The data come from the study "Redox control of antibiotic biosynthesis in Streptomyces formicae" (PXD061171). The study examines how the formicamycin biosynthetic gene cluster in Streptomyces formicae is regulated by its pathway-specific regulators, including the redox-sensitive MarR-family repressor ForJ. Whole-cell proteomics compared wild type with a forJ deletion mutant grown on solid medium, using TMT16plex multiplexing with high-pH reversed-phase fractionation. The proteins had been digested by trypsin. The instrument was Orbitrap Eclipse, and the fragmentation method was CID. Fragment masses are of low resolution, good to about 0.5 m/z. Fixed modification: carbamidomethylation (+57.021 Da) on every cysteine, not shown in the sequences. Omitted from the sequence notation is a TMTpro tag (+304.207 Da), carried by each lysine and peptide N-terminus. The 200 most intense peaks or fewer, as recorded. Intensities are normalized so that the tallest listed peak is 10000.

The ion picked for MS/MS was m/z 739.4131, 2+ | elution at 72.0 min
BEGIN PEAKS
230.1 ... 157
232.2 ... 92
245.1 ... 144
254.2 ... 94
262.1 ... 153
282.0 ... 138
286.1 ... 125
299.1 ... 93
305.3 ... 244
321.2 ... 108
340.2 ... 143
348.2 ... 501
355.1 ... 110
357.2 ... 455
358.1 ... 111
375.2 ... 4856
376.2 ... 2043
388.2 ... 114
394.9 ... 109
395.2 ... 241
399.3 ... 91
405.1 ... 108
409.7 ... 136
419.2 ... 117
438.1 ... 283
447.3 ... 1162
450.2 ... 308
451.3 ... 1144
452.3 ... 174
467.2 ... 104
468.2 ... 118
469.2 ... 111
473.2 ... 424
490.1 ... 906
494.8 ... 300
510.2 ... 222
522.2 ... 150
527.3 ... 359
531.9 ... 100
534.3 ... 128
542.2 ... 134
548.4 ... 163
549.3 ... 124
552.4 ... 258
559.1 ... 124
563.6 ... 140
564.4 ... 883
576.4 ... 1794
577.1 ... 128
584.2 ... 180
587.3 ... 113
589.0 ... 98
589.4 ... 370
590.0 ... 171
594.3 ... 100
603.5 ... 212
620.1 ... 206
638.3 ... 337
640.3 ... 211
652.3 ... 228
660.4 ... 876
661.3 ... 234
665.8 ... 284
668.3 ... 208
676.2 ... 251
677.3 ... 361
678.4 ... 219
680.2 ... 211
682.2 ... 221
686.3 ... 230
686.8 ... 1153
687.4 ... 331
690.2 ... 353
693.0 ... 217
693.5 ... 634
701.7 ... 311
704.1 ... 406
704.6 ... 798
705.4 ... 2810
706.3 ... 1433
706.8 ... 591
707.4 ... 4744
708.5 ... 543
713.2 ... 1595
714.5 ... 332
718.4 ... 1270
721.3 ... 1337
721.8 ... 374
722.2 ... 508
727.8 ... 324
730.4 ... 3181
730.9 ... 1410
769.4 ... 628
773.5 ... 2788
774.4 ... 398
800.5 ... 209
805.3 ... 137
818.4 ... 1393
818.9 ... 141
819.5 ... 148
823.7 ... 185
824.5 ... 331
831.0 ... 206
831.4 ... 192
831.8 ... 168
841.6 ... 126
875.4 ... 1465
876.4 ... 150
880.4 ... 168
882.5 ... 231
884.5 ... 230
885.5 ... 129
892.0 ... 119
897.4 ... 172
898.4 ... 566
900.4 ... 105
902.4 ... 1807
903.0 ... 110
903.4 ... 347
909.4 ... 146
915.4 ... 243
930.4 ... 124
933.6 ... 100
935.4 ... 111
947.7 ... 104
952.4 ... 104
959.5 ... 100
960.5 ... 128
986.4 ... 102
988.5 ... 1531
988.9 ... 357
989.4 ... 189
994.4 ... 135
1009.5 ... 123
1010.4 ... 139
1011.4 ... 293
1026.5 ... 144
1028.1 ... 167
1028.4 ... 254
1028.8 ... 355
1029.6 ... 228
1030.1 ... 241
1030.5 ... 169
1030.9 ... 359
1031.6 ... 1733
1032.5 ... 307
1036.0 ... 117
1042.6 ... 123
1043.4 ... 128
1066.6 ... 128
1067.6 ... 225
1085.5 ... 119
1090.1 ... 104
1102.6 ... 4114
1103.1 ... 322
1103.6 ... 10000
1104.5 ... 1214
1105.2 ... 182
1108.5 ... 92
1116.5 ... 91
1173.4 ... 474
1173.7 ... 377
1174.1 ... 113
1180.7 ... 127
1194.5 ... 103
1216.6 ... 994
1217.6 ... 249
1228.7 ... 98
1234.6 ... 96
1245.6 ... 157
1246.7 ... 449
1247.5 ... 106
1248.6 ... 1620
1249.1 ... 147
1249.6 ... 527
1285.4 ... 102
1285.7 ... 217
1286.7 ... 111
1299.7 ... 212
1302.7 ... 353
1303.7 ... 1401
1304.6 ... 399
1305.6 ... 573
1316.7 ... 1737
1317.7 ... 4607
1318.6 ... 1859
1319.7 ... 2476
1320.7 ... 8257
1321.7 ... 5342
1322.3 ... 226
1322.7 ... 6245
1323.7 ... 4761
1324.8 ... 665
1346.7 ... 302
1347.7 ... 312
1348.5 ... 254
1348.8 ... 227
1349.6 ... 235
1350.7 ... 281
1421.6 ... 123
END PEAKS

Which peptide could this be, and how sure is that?
AAEELGIDLSR, 99%

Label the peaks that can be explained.
348.2 → a1
357.2 → y3-18
358.1 → y3-18 13C
375.2 → y3
376.2 → b1
447.3 → b2
473.2 → y4-17
490.1 → y4
576.4 → b3
660.4 → y6
661.3 → y6 13C
677.3 → a4
687.4 → b4-18
705.4 → b4
706.3 → b4 13C
730.4 → parent-18(2+)
773.5 → y7
774.4 → y7 13C
800.5 → b5-18
818.4 → b5
875.4 → b6
876.4 → b6 13C
884.5 → y8-18
902.4 → y8
988.5 → b7
1031.6 → y9
1032.5 → y9 13C
1102.6 → y10
1103.6 → b8
1104.5 → b8 13C
1216.6 → b9
1217.6 → b9 13C
1285.7 → b10-18
1286.7 → b10-18 13C
1303.7 → b10
1304.6 → b10 13C